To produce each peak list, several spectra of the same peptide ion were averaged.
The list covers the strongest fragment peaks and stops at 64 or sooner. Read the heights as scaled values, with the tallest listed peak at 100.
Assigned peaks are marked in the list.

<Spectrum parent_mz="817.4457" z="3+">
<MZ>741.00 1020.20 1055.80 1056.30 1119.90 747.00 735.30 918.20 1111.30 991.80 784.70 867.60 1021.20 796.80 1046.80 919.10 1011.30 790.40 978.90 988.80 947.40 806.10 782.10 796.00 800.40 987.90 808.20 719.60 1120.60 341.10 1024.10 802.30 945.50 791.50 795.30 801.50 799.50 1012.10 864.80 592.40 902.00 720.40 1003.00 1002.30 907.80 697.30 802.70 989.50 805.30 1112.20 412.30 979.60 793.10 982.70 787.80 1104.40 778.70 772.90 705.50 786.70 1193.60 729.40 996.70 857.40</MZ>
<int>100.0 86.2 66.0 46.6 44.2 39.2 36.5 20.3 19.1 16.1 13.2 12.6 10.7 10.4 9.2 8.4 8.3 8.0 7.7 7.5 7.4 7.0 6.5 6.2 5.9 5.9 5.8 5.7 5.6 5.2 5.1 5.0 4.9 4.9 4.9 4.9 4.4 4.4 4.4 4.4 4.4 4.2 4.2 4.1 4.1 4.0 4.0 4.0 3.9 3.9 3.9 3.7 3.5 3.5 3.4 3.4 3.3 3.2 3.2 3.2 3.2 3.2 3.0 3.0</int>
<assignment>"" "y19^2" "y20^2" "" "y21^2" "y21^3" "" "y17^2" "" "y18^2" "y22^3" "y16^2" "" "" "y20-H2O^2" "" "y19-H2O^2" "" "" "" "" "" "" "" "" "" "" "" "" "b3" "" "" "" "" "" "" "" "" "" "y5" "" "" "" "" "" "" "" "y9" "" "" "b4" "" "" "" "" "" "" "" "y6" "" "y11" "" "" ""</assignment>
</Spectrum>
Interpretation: VLQAGM[Oxidation]TLNLSIGFGNLINPHPK
Conf.: very strong, 99%
Alternative assignments: n/a
PTMs: oxidation on M6; Chemical formula: C110H180N30O31S; Bond coverage: 11 of 22

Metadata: Taxon: Schizosaccharomyces pombe. Note that fragmentation was by CID. Fragment tolerance: 0.5 m/z.